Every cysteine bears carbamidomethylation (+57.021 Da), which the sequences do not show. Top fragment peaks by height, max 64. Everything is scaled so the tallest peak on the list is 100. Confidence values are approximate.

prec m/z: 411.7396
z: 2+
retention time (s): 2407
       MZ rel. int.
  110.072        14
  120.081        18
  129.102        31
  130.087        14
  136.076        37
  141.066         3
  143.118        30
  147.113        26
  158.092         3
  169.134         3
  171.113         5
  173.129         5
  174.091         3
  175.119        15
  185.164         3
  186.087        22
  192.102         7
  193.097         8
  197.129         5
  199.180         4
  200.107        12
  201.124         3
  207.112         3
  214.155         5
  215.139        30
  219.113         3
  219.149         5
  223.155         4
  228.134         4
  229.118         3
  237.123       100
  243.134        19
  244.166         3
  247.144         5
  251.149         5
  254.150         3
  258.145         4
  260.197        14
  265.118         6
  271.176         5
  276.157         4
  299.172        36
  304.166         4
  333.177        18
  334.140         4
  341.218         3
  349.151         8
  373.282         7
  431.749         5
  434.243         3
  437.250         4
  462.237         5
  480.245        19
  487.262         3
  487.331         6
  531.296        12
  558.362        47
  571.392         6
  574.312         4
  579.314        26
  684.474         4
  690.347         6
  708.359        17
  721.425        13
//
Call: TYANLLK
Reliability: 99%
PTMs: none; Chemical formula: C38H63N9O11; Precursor mass error: -0.1 ppm; Intensity explained: 46%; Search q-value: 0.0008; Taxon: Tenebrio molitor; Observed mass: 821.465 Da
Fragment assignments: y1-H2O = 129.10; y1-NH3 = 130.09; immonium Y = 136.08; y1 = 147.11; a2 = 237.12; y4++ = 244.17; y2 = 260.20; b2 = 265.12; internal-ANL = 299.17; internal-NLL = 341.22; internal-YAN = 349.15; y3 = 373.28; internal-YANL = 462.24; y5 = 558.36; y6 = 721.43
Likely interfering peptide: LEVFGEK (2+, m/z 411.22): b2 = 243.13; y2 = 276.16; y3 = 333.18; y4 = 480.25; y5 = 579.31; y6 = 708.36

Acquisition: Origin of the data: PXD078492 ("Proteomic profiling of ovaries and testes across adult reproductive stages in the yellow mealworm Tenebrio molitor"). Source organism: Tenebrio molitor. Sample details: material: ovary; time: 1 days post-eclosion. The digesting enzyme was trypsin. Acquisition: HCD on Q Exactive HF.